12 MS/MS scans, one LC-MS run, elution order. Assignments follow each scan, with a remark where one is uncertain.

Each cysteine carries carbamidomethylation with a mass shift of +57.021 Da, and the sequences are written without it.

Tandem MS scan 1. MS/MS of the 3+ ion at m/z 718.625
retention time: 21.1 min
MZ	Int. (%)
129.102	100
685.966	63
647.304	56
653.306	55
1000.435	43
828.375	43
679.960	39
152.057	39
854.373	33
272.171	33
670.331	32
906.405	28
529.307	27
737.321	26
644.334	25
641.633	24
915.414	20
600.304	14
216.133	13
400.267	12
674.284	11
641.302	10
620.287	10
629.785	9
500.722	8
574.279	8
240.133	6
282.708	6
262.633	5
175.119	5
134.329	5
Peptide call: KSS(+79.97)SISEEKGDS(+79.97)DDEKPR
Reliability: 0.50
Alternatives: KSSS(+79.97)ISEEKGDS(+79.97)DDEKPR - 0.35; KS(+79.97)SSISEEKGDS(+79.97)DDEKPR - 0.10
Taxon: Homo sapiens
Measured neutral mass: 2152.853 Da
Assigned peaks, taking the likeliest candidate:
mz,ion
175.119,y1
216.133,b2
272.171,y2
400.267,y3
500.722,y9-H3PO4^2
529.307,y4
644.334,y5
685.966,precursor-H3PO4^3
737.321,y13-H3PO4^2
828.375,y7-H3PO4
1000.435,y9-H3PO4

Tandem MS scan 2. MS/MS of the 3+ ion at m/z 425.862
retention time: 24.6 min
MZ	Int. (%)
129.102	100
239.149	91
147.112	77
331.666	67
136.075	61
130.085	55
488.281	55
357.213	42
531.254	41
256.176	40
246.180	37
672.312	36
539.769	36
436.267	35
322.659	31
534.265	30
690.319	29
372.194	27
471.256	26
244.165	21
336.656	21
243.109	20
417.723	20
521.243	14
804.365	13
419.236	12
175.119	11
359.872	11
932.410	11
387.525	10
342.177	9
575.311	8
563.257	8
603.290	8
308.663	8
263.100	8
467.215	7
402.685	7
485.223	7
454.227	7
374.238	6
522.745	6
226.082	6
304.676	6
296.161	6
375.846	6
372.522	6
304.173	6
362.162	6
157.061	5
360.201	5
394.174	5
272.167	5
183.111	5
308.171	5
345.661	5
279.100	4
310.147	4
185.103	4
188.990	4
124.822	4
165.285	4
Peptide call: VRYDS(+79.97)SNQVK
Reliability: 0.95
Alternatives: nothing close
PTMs: phosphorylation on S5
Monoisotopic mass: 1274.5656 Da
Taxon: Homo sapiens
Measured neutral mass: 1274.564 Da
Assigned peaks:
mz,ion
129.102,y1-H2O
130.085,y1-NH3
136.075,Imm-Y
147.112,y1
239.149,b2-NH3
243.109,internal NQ
246.180,y2
256.176,b2
342.177,internal NQV
345.661,b6-H3PO4^2
357.213,y3-NH3
374.238,y3
402.685,b7-H3PO4^2
419.236,b3
471.256,y4-NH3
488.281,y4
534.265,b4
539.769,y9-H3PO4^2
575.311,y5
603.290,b5-H3PO4
690.319,b6-H3PO4
804.365,b7-H3PO4
932.410,b8-H3PO4

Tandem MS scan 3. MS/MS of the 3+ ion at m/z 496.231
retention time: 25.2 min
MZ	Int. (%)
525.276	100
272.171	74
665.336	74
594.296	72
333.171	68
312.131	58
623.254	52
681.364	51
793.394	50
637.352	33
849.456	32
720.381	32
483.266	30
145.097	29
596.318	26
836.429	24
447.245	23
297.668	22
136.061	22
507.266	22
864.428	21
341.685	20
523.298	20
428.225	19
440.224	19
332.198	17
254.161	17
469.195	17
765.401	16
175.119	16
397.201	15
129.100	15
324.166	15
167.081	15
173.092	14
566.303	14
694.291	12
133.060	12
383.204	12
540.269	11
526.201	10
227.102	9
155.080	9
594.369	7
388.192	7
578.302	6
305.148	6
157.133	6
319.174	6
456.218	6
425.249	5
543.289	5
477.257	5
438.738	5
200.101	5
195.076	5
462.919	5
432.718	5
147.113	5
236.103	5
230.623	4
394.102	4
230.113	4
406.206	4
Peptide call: RPEGPGAQAPSS(+79.97)PR
Reliability: 0.95
Alternatives: nothing close
PTMs: phosphorylation on S12
Monoisotopic mass: 1485.6726 Da
Taxon: Homo sapiens
Measured neutral mass: 1485.671 Da
Assigned peaks:
mz,ion
155.080,internal GP
175.119,y1
200.101,internal AQ
227.102,internal PE
254.161,b2
272.171,y2
312.131,y5^2
324.166,b7-H2O^2
333.171,b7^2
383.204,b3
388.192,b8-H2O^2
397.201,b8^2
428.225,y4-H3PO4
432.718,b9^2
440.224,b4
525.276,y5-H3PO4
526.201,y4
566.303,a6
594.296,b6
596.318,y6-H3PO4
623.254,y5
665.336,b7
694.291,y6
765.401,a8
793.394,b8
864.428,b9

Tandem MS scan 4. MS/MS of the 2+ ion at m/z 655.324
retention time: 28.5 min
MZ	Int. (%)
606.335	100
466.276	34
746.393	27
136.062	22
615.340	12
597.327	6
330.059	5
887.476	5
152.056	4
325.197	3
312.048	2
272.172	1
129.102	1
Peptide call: APRPSAPS(+79.97)PPPR
Reliability: 0.80
Alternatives: APRPS(+79.97)APSPPPR - 0.10
Taxon: Homo sapiens
Measured neutral mass: 1308.633 Da
Assigned peaks, taking the likeliest candidate:
mz,ion
272.172,y2
325.197,b3
466.276,y4
606.335,precursor-H3PO4^2
746.393,b8-H3PO4
887.476,y9-H3PO4

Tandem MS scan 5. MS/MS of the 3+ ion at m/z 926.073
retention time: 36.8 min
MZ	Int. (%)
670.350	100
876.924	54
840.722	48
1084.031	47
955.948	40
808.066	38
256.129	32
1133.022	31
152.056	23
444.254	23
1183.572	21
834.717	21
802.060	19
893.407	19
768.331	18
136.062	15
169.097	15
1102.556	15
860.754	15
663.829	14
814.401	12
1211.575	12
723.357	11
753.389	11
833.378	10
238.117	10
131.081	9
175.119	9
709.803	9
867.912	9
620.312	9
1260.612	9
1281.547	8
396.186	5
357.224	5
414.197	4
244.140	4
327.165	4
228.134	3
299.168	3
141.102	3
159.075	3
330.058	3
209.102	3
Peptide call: SAPASPNHAGVLSAHSSGAQT(+79.97)PESLS(+79.97)R
Reliability: 0.65
Alternatives: SAPASPNHAGVLSAHS(+79.97)SGAQTPESLS(+79.97)R - 0.20; SAPASPNHAGVLSAHSS(+79.97)GAQTPESLS(+79.97)R - 0.10
Taxon: Homo sapiens
Measured neutral mass: 2775.197 Da
Assigned peaks, taking the likeliest candidate:
mz,ion
131.081,a2
141.102,internal AP-CO
159.075,b2
169.097,internal AP
175.119,y1
209.102,internal HA
228.134,a3
238.117,b3-H2O
244.140,y2-H3PO4
256.129,b3
299.168,a4
327.165,b4
357.224,y3-H3PO4
396.186,b5-H2O
414.197,b5
444.254,y4-H3PO4
670.350,y6-H3PO4
709.803,y13-H3PO4^2
768.331,y6
833.378,b9
893.407,precursor-H3PO4^3
955.948,b21-H3PO4^2
1102.556,b12
1133.022,y22-H3PO4^2
1260.612,b14
1281.547,y12-H3PO4

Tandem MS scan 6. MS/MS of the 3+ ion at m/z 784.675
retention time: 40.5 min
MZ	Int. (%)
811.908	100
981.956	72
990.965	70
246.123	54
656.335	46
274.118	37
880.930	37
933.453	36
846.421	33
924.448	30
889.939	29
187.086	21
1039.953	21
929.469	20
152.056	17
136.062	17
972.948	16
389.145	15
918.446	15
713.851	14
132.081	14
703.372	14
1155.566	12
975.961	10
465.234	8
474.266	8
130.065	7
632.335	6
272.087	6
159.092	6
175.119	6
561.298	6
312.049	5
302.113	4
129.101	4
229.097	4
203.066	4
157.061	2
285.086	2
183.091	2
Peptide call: SWDSSS(+79.97)PVDRPEPEAASPTTR
Reliability: 0.98
Alternatives: nothing close
PTMs: phosphorylation on S6
Monoisotopic mass: 2351.0067 Da
Taxon: Homo sapiens
Measured neutral mass: 2351.003 Da
Assigned peaks:
mz,ion
159.092,Imm-W
175.119,y1
203.066,internal DS
246.123,a2
274.118,b2
302.113,internal WD
389.145,b3
465.234,y9^2
474.266,y4
561.298,y5
632.335,y6
656.335,y12^2
703.372,y7
713.851,y13^2
811.908,y15^2
846.421,y16-H3PO4^2
889.939,y17-H3PO4^2
929.469,y9
933.453,y18-H3PO4^2
990.965,y19-H3PO4^2
1039.953,y19^2
1155.566,y11

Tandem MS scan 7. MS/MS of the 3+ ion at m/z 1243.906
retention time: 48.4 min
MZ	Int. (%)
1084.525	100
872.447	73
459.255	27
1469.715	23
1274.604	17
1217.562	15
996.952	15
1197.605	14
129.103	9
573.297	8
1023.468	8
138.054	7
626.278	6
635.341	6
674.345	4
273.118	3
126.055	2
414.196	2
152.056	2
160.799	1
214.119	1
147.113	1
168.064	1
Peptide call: KYTLENKEEGSLS(+79.97)DTEADAVSGQLPDPTTNPSAGK
Reliability: 0.35
Alternatives: KYTLENKEEGS(+79.97)LSDTEADAVSGQLPDPTTNPSAGK - 0.35; KYTLENKEEGSLSDT(+79.97)EADAVSGQLPDPTTNPSAGK - 0.15
Taxon: Homo sapiens
Measured neutral mass: 3728.696 Da
Assigned peaks, taking the likeliest candidate:
mz,ion
129.103,y1-H2O
147.113,y1
273.118,internal SGQ
414.196,internal PTTN
459.255,y5
573.297,y6
626.278,internal PDPTTN
635.341,b5
674.345,y7
872.447,y9
996.952,b18-H3PO4^2
1084.525,y11
1197.605,y12
1274.604,b24-H3PO4^2
1469.715,y15

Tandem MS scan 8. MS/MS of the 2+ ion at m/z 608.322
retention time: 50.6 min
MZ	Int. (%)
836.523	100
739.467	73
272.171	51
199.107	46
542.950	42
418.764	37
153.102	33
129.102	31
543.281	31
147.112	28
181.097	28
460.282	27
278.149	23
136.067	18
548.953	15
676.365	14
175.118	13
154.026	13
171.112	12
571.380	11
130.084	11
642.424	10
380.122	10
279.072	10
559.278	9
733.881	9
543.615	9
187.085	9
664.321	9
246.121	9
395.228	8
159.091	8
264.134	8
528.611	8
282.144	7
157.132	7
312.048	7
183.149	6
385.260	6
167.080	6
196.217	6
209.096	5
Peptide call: TPT(+79.97)PPAPTLLK
Reliability: 0.60
Alternatives: T(+79.97)PTPPAPTLLK - 0.40
Taxon: Homo sapiens
Measured neutral mass: 1214.629 Da
Assigned peaks, taking the likeliest candidate:
mz,ion
129.102,y1-H2O
130.084,y1-NH3
147.112,y1
171.112,a2
181.097,b2-H2O
199.107,b2
279.072,internal PT(+79.97)
282.144,b3-H3PO4
380.122,b3
418.764,y8^2
460.282,y9-H3PO4^2
571.380,y5
642.424,y6
739.467,y7
836.523,y8

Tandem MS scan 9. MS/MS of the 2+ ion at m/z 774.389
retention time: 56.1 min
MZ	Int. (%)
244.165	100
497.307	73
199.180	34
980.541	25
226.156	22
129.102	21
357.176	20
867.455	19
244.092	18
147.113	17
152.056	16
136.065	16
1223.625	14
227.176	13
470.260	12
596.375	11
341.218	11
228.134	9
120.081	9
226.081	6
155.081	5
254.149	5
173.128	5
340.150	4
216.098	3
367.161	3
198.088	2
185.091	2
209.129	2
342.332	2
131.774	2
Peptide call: ILNELS(+79.97)SDVPGVPK
Reliability: 0.60
Alternatives: ILNELSS(+79.97)DVPGVPK - 0.40
Taxon: Homo sapiens
Measured neutral mass: 1546.763 Da
Assigned peaks, taking the likeliest candidate:
mz,ion
129.102,y1-H2O
147.113,y1
155.081,internal PG
199.180,a2
216.098,internal NE-CO
226.081,internal NE-H2O
226.156,y2-H2O
227.176,b2
228.134,internal LN
244.092,internal NE
244.165,y2
254.149,internal VPG
341.218,b3
357.176,internal LNE
470.260,b4
497.307,y5
596.375,y6
867.455,y9-H3PO4
980.541,y10-H3PO4
1223.625,y12-H3PO4

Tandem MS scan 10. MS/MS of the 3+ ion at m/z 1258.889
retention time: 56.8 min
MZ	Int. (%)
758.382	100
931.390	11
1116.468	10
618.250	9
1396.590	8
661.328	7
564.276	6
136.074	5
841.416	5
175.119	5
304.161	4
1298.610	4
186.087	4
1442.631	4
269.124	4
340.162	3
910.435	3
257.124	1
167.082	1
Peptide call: GQPGNAYDGAGQPSAAYLSMSQGAVANANST(+79.97)PPPYER
Reliability: 0.80
Alternatives: GQPGNAYDGAGQPSAAYLSMSQGAVANANS(+79.97)TPPPYER - 0.10
Taxon: Homo sapiens
Measured neutral mass: 3773.645 Da
Assigned peaks, taking the likeliest candidate:
mz,ion
136.074,Imm-Y
175.119,y1
186.087,b2
257.124,internal AGQ
269.124,internal PGN
304.161,y2
340.162,b4
564.276,y4
618.250,internal PGNAYD
661.328,y5
758.382,y6
841.416,y7-H3PO4
931.390,b10
1116.468,b12
1298.610,y12-H3PO4
1396.590,y12
1442.631,b16

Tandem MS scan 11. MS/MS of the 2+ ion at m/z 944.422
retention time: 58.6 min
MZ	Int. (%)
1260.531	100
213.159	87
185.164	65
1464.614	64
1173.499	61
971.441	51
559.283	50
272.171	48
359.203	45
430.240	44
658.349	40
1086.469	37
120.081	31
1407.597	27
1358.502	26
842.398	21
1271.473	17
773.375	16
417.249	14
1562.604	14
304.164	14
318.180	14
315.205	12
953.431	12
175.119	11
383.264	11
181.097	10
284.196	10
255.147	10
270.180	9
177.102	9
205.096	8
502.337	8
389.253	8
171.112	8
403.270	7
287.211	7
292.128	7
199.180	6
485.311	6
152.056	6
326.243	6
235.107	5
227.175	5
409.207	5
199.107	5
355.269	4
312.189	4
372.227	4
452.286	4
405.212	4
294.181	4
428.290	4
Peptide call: VLLGFSSDES(+79.97)DVEASPR
Reliability: 0.99
Alternatives: nothing close
PTMs: phosphorylation on S10
Monoisotopic mass: 1886.8299 Da
Taxon: Homo sapiens
Measured neutral mass: 1886.829 Da
Assigned peaks:
mz,ion
120.081,Imm-F
171.112,internal LG
175.119,y1
177.102,internal GF-CO
185.164,a2
199.180,internal LL-CO
205.096,internal GF
213.159,b2
227.175,internal LL
235.107,internal FS
255.147,y2-NH3
272.171,y2
284.196,internal LLG
292.128,internal GFS
318.180,internal LGF
326.243,b3
355.269,a4
359.203,y3
383.264,b4
405.212,internal LGFS
430.240,y4
559.283,y5
658.349,y6
773.375,y7
842.398,y8-H3PO4
971.441,y9-H3PO4
1086.469,y10-H3PO4
1173.499,y11-H3PO4
1260.531,y12-H3PO4
1271.473,y11
1358.502,y12
1407.597,y13-H3PO4
1464.614,y14-H3PO4
1562.604,y14

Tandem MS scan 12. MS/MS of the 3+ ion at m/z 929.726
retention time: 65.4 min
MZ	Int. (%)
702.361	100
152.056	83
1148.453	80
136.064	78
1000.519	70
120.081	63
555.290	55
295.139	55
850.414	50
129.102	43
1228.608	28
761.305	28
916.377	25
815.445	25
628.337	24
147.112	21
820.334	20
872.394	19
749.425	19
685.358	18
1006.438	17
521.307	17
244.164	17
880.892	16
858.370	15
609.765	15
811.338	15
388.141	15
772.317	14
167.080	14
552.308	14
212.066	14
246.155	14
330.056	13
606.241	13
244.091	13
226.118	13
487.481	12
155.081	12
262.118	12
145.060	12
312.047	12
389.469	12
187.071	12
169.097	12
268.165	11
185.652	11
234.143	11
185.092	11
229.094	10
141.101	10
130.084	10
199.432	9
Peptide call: SGGGENEERYS(+79.97)PTDNNANIFNFFK
Reliability: 0.85
Alternatives: nothing close
PTMs: phosphorylation on S11
Monoisotopic mass: 2786.1610 Da
Taxon: Homo sapiens
Measured neutral mass: 2786.156 Da
Assigned peaks:
mz,ion
120.081,Imm-F
129.102,y1-H2O
130.084,y1-NH3
145.060,b2
147.112,y1
244.091,internal GGE
388.141,b5
555.290,y4
702.361,y5
815.445,y6
916.377,b9
1000.519,y8
1148.453,b11-H3PO4
1228.608,y10

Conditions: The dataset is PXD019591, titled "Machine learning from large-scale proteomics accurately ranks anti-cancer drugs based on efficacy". The sample originates from Homo sapiens. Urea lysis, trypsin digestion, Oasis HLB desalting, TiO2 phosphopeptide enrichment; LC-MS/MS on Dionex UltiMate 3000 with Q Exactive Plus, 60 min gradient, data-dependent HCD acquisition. For digestion, trypsin was used. Recorded on Q Exactive Plus.